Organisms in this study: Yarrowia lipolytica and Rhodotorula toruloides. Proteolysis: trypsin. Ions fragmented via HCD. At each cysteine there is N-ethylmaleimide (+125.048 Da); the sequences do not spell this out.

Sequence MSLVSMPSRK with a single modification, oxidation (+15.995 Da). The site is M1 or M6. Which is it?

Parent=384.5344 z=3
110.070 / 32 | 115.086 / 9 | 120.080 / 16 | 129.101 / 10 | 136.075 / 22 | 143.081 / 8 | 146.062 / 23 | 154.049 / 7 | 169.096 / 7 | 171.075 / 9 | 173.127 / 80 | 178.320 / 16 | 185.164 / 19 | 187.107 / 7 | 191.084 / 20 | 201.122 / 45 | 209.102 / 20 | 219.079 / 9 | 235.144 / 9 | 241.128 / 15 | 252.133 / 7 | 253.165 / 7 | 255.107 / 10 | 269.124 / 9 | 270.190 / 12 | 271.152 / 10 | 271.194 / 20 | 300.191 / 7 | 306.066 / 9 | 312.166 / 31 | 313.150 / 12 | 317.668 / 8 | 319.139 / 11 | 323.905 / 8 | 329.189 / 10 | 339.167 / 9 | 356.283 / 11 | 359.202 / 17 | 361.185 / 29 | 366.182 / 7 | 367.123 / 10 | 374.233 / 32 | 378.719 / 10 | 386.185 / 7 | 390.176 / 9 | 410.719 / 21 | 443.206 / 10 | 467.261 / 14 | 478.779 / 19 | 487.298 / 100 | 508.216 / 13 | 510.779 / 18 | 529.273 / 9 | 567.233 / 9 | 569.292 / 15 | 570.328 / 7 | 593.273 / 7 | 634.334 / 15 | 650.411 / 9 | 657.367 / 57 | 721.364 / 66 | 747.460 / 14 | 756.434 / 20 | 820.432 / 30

Site: M6. Peptide: MSLVSM(ox)PSRK. Supporting ion data: y6++ at 361.185, y6 at 721.364 and y7 at 820.432. Fit: M6, not M1.

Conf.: 0.99
Fragment ions: y4 487.298, y5 634.334, y5++ 317.668, y6 721.364, y6++ 361.185, y7 820.432, y7++ 410.719, y8++ 467.261, y9++ 510.779, b2 219.079, y1-H2O 129.101, y4-H2O++ 235.144, y6-CH4SO 657.367, y6-CH4SO++ 329.189, y7-CH4SO 756.434, y7-CH4SO++ 378.719, y9-CH4SO++ 478.779, a2 191.084, internal-SLV 300.191